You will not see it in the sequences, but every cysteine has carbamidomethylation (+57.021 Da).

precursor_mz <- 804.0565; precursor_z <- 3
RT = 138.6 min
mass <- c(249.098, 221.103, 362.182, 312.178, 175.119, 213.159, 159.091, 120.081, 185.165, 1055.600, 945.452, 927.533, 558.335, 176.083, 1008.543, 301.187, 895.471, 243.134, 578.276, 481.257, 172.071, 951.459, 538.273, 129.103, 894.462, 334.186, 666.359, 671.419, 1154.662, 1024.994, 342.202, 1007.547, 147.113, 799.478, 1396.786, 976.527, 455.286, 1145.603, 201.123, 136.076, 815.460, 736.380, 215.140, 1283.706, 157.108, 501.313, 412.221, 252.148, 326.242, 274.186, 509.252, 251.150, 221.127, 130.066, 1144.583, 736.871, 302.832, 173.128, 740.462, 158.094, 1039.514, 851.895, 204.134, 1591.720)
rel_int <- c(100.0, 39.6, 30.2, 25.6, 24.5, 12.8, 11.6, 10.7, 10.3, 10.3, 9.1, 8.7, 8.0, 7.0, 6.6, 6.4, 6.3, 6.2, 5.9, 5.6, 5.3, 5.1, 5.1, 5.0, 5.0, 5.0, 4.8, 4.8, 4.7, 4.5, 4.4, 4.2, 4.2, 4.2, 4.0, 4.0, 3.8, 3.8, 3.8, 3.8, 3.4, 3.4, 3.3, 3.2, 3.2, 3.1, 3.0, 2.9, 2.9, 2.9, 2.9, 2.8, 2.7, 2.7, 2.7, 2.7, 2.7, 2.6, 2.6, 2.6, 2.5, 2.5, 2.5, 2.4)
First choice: (-17.03)-QHLFSIDDEQLRPYFPEHR
Estimated confidence: 90%
Other contenders: nothing close
Mods: cyclisation to pyroglutamate on the N-terminus | Elemental formula: C110H156N30O32 | Calculated monoisotopic mass: 2409.1502 Da | Error: -1.0 ppm | Intensity explained: 59% | Bond coverage: 8 of 18 | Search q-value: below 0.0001 | Protein match: oligopeptidase A (prlC, B4F015) | Position in protein: 343-361 | Neutral mass: 2409.148 Da | Order not fixed by the main ion series: Q1-H2, S5-D8, E9-R12, P13-F15, P16-E17
Peaks accounted for: imm(F) = 120.081; imm(Y) = 136.076; y1-H2O = 157.108; y1-NH3 = 158.094; int. SI-CO = 173.128; y1 = 175.119; int. SI = 201.123; a2 = 221.103; b2 = 249.098; int. HL = 251.150; y2 = 312.178; a3 = 334.186; b3 = 362.182; a4 = 481.257; b4 = 509.252; y4 = 538.273; b5-H2O = 578.276; y11 2+ = 736.380; y7 = 945.452; y15 2+ = 951.459; y16 2+ = 1024.994
Another precursor seems to contribute: LVLEVQQQLGGGIVR, charge 2, m/z 804.97; its peaks: b2 = 213.159; y2 = 274.186; b3 = 326.242; b4 = 455.286; y5 = 501.313; y6 = 558.335; y7 = 671.419; y8 = 799.478; y9 = 927.533; y10 = 1055.600; y11 = 1154.662; y12 = 1283.706; y13 = 1396.786

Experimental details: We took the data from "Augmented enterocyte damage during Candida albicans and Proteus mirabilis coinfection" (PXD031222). Organisms in this study: Candida albicans and Proteus mirabilis HI4320. Recorded for this sample: strain: HI4320; medium: KBM cell culture medium; treatment: none (unconditioned medium); time: 5 h. Digest: trypsin. Spectra from Q Exactive HF.